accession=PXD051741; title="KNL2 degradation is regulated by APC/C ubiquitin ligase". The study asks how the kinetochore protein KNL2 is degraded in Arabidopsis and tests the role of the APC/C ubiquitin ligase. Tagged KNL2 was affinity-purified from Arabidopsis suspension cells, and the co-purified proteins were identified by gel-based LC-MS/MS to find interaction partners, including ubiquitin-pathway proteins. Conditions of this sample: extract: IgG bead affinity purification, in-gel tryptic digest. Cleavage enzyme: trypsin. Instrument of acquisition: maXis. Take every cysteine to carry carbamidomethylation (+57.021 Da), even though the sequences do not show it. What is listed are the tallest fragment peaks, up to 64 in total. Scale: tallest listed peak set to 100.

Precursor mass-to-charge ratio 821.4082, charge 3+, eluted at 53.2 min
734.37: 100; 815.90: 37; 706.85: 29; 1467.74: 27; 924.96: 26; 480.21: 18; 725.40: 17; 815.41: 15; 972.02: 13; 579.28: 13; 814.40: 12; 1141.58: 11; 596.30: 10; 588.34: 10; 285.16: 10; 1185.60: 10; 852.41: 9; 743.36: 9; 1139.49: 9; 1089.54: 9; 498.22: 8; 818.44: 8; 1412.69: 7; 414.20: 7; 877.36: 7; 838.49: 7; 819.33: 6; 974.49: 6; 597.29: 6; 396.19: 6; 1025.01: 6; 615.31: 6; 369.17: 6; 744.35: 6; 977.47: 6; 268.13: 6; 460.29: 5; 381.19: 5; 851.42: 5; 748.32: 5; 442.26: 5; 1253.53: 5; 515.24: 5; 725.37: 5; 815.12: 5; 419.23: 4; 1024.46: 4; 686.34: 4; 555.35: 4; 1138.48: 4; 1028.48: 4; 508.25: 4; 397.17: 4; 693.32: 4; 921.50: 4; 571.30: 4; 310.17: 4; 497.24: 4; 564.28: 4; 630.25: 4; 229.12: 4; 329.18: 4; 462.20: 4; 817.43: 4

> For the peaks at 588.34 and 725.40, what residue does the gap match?
Observed 137.06, residue mass 137.06, matched to histidine (H).

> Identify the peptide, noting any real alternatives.
QGVETVFAYPGGASMEIHQALTR (99%)

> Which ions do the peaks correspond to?
734.37: y(14)(2+)
815.90: y(15)(2+)
1467.74: y(14)
924.96: y(17)(2+)
725.40: y(6)
815.41: prec-H2O(3+)
814.40: b(8)-H2O
596.30: b(6)-H2O
588.34: y(5)
285.16: b(3)
1185.60: y(10)
1089.54: y(20)(2+)
498.22: b(5)-NH3
414.20: b(4)
838.49: y(7)
974.49: y(18)(2+)
597.29: b(6)-NH3
396.19: b(4)-H2O
1025.01: y(19)(2+)
744.35: b(7)-NH3
977.47: b(9)-H2O
268.13: b(3)-NH3
460.29: y(4)
851.42: y(16)(2+)
515.24: b(5)
725.37: y(14)-H2O(2+)
419.23: int TVFA
1028.48: b(20)-H2O(2+)
508.25: int EIHQ
397.17: b(4)-NH3
497.24: b(5)-H2O
229.12: int VE

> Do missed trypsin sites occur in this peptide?
No site was missed.

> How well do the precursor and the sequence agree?
Computed m/z 821.4093, giving -1.3 ppm error.

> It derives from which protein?
Acetolactate synthase, chloroplastic (ALS, P17597), residues 110 to 132; number of other genes with the same peptide: 2.